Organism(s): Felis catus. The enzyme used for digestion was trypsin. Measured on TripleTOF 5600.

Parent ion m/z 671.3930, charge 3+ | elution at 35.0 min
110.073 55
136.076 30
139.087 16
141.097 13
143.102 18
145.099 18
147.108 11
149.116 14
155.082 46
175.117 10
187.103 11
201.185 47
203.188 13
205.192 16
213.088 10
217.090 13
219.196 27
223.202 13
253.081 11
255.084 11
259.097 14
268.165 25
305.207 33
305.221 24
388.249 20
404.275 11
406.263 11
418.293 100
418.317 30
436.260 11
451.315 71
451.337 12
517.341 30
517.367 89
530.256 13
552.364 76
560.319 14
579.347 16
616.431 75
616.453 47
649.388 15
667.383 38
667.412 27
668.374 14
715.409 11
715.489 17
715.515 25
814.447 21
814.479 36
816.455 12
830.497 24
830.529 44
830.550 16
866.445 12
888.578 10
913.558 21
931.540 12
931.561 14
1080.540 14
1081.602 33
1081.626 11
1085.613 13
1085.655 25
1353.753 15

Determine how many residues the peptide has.
It has 13 residues.

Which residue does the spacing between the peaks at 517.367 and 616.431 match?
Subtraction gives 99.064, which matches the residue mass of valine (V) (99.068).

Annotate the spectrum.
451.315: y1
552.364: y2
667.383: y3
814.447: y4
1081.626: y7
418.293: b1
517.367: b2
616.431: b3
715.489: b4
830.529: b5
931.561: b6
1085.655: b8
649.388: y3-H2O
913.558: b6-H2O
268.165: internal PGL
530.256: internal PGLFD

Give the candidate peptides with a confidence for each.
(+304.21)-LVVVDTPGLFDTK(+304.21) - 90%

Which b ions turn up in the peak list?
b1, b2, b3, b4, b5, b6 and b8.